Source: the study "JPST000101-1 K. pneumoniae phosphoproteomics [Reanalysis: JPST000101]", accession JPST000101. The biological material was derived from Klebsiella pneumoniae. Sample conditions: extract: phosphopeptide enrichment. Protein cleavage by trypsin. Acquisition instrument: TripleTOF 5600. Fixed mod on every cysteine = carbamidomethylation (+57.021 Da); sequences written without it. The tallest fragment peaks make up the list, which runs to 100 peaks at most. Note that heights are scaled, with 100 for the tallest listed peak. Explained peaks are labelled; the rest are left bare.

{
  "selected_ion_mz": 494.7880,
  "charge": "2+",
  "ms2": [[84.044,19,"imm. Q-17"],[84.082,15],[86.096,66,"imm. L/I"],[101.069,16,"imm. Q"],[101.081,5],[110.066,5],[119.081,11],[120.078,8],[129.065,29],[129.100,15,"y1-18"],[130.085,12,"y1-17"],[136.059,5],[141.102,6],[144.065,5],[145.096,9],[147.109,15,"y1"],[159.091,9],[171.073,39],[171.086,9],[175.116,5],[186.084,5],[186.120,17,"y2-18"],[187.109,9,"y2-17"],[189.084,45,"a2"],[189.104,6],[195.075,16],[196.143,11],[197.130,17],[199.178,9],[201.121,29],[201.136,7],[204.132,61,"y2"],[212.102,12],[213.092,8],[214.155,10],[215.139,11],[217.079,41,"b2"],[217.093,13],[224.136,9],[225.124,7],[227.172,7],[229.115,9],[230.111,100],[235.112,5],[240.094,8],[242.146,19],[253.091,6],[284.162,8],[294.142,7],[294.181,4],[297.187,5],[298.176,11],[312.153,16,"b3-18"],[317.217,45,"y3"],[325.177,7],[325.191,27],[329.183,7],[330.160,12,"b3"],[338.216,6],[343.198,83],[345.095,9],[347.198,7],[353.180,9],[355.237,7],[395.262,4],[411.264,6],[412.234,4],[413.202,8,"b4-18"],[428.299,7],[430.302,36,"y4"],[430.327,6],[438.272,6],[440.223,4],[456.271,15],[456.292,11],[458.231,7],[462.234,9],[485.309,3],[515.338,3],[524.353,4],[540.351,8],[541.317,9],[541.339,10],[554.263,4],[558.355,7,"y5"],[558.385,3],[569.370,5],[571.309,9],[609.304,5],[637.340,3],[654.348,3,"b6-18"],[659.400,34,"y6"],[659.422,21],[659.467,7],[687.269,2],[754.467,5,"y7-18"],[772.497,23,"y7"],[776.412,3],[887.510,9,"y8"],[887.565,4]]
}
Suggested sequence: TDITQLLGK
Certainty: 99%
Mods: none
Molecular formula: C43H77N11O15
Calculated mass: 987.5601 Da
Precursor mass error: +1.4 ppm
Neutral mass: 987.561 Da
Residues the ladder does not order: none